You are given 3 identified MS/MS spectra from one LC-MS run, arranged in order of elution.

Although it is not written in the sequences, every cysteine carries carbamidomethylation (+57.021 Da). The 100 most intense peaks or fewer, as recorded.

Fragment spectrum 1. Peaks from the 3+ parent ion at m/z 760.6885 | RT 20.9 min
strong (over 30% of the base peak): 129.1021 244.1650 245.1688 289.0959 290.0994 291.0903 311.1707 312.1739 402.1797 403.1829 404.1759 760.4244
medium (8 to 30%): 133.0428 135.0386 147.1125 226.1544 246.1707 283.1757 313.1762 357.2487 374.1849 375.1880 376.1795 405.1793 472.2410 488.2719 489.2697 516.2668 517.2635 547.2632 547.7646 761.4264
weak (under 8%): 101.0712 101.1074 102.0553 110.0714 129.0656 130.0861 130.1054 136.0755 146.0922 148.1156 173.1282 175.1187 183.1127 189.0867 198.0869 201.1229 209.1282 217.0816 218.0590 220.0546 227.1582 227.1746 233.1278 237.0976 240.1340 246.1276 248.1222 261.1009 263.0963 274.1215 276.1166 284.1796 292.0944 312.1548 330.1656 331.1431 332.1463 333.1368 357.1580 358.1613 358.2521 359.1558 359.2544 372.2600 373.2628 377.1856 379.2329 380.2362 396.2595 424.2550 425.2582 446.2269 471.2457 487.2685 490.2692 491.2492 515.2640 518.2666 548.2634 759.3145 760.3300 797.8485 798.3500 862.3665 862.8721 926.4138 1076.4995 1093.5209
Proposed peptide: ISEVKEEQEDPYLNDRCR (90%)
Formula: C94H150N28O36S | Species: Equus caballus | Order not fixed by the main ion series: I1-S2, E7-Q8, E9-D10, P11-D15, R16-C17
Fragment ions: y8++ at 547.2632, y8++ 13C at 547.7646, imm C(cam) at 133.0428, b8++ at 472.2410, b3-H2O at 312.1548, y8++ 13C2 at 548.2634, y13++ 13C at 862.8721, b2-H2O at 183.1127, y3++ at 246.1276, imm E at 102.0553, y1 at 175.1187, imm Y at 136.0755, b3 at 330.1656, y3 at 491.2492, b2 at 201.1229, y12++ 13C at 798.3500, y13++ at 862.3665, imm Q at 101.0712, a2 at 173.1282, imm K at 101.1074, y14++ at 926.4138, y8 at 1093.5209, y12++ at 797.8485, y8-NH3 at 1076.4995

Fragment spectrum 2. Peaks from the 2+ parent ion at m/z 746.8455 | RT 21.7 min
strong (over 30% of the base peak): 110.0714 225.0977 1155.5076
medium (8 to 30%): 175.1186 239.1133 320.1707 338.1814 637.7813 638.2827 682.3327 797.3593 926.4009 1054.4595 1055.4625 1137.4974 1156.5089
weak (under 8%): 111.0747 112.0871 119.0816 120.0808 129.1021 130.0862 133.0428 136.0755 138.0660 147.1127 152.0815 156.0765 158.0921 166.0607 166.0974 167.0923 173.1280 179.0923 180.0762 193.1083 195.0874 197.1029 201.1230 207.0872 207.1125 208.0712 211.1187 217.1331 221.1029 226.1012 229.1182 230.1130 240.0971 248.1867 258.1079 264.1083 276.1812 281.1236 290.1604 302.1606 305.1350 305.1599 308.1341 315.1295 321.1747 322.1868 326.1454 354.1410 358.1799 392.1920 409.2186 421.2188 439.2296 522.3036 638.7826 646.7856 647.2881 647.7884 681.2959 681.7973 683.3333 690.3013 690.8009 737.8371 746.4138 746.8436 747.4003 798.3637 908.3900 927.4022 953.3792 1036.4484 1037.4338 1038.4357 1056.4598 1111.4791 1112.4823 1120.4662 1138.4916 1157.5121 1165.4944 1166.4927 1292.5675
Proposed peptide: ISHTQEDCLSFR (99%)
Formula: C62H97N19O22S | Species: Equus caballus | Order not fixed by the main ion series: none
Fragment ions: imm H at 110.0714, y9 at 1155.5076, SH internal at 225.0977, y8 at 1054.4595, y5 at 682.3327, y9 13C at 1156.5089, y7 at 926.4009, y10-H2O++ 13C at 638.2827, y1 at 175.1186, y10-H2O++ at 637.7813, HT internal at 239.1133, b3-H2O at 320.1707, y6 at 797.3593, b3 at 338.1814, y8 13C at 1055.4625, y9-H2O at 1137.4974, y8-NH3 at 1037.4338, y10++ at 646.7856, y7 13C at 927.4022, y3 at 409.2186, SH-CO internal at 197.1029, SHT internal at 326.1454, y5 13C at 683.3333, y9-H2O 13C at 1138.4916, imm F at 120.0808, SH-H2O internal at 207.0872, y2-NH3 at 305.1599, y11-H2O++ at 681.2959, y9 13C2 at 1157.5121, y8-H2O at 1036.4484, y2 at 322.1868, y6 13C at 798.3637, HT-H2O internal at 221.1029, y8-NH3 13C at 1038.4357, HT-CO internal at 211.1187, y1-NH3 at 158.0921, SHT-H2O internal at 308.1341, imm H 13C at 111.0747, a2 at 173.1280, y10-H2O++ 13C2 at 638.7826, y4 at 522.3036, y11++ at 690.3013, imm C(cam) at 133.0428, y3-NH3 at 392.1920, TQ internal at 230.1130, b2 at 201.1230, QE internal at 258.1079, parent++ at 746.8436, y10++ 13C at 647.2881, b4-H2O at 421.2188, QE-H2O internal at 240.0971, y7-H2O at 908.3900, b3-H2O 13C at 321.1747, b4 at 439.2296, SH internal 13C at 226.1012, y11-H2O++ 13C at 681.7973, y8 13C2 at 1056.4598, y10 at 1292.5675, y10++ 13C2 at 647.7884, parent-H2O++ at 737.8371, y11++ 13C at 690.8009, b8-H2O at 953.3792, imm R-NH3 at 112.0871

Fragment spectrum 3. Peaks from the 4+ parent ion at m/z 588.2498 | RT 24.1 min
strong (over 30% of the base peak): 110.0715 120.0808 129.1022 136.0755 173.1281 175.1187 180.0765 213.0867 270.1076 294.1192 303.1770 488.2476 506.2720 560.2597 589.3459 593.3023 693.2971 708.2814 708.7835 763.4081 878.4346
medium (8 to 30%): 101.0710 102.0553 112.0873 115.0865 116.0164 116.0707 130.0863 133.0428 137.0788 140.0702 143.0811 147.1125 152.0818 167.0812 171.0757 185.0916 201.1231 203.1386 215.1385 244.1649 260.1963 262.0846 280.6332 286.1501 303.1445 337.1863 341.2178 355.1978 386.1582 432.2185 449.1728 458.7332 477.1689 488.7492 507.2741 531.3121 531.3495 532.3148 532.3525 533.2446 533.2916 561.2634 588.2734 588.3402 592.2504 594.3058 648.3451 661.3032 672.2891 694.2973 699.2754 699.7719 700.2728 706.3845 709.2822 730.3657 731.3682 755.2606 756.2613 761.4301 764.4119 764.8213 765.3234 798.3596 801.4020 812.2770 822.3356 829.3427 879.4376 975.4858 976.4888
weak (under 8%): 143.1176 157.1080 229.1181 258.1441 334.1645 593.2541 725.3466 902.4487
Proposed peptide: RCCYDGAFRNDLETCEQR (99%)
Formula: C93H144N32O34S3 | Species: Equus caballus | Order not fixed by the main ion series: R1-C3, Y4-D5, A7-D11
Fragment ions: imm Y at 136.0755, b11++ at 708.2814, y1 at 175.1187, b11++ 13C at 708.7835, imm F at 120.0808, y2 at 303.1770, y5 at 693.2971, b3 at 477.1689, b11++ 13C2 at 709.2822, imm E at 102.0553, y4 at 592.2504, y3 at 432.2185, imm C(cam) at 133.0428, imm R-NH3 at 112.0873, b5 at 755.2606, b11-NH3++ at 699.7719, imm Q at 101.0710, y6 at 822.3356, imm Y 13C at 137.0788, y5 13C at 694.2973, b11-NH3++ 13C at 700.2728, b12++ 13C at 765.3234, b6 at 812.2770, b11-H2O++ at 699.2754, b12++ at 764.8213, y13++ at 798.3596, b13++ at 829.3427, y2-NH3 at 286.1501, FRND internal at 533.2446, b5 13C at 756.2613, a3 at 449.1728, y4 13C at 593.2541, y1-H2O at 157.1080

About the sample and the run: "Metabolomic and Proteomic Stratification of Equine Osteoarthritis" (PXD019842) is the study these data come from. The sample material stems from Equus caballus. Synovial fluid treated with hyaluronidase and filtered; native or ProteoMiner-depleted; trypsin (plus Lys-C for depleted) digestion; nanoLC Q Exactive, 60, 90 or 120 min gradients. Sample conditions: material: synovial fluid; extract: ProteoMiner depleted. Cleaved with trypsin. Instrument | Q Exactive.